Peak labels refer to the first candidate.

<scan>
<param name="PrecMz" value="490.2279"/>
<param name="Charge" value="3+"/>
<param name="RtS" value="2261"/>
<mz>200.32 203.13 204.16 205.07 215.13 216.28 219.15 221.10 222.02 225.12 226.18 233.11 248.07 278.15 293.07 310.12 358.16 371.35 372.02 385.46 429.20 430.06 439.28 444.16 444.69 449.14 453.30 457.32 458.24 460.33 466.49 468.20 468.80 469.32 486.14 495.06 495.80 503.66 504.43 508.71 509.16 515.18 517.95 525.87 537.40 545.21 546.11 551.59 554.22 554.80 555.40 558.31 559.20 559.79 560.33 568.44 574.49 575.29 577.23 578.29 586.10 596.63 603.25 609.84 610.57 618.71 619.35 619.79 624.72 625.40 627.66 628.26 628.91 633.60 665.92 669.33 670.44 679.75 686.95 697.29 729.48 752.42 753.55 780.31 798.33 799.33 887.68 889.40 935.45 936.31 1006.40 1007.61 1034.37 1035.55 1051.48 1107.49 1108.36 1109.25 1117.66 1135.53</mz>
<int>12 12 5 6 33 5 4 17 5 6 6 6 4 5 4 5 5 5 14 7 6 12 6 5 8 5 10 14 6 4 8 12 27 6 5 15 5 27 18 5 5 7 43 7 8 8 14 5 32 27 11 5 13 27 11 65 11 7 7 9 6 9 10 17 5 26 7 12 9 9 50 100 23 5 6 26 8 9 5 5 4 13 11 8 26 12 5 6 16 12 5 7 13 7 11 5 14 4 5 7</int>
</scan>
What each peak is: 221.10 y2 +TT, 669.33 y5 +RYE, 798.33 y6 +E, 935.45 y7 +H, 468.20 y7(2+), 525.87 y8(2+) +D, 1107.49 y9 +G, 554.22 y9(2+), 628.26 y10(2+) +F, 215.13 b2 +TL, 624.72 b10(2+), 203.13 y2-H2O, 780.31 y6-H2O, 670.44 y5 13C, 799.33 y6 13C, 936.31 y7 13C
Assignment: TLFGDHERYETT (0.99)
PTMs: none
Molecular formula: C64H93N17O23
Backbone bonds with an ion: 7 of 11
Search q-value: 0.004
Specificity: one end was not made by the enzyme

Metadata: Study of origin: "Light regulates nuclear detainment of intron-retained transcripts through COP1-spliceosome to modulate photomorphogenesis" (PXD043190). The material is from Arabidopsis thaliana. Sample details: genotype: DCS6 overexpression (YFP tag); treatment: immunoprecipitation bait DCS6 (YFP tag). enzyme=trypsin. Run on Orbitrap Fusion, fragmented with HCD. Low-resolution MS/MS; allow 0.5 m/z on fragment masses.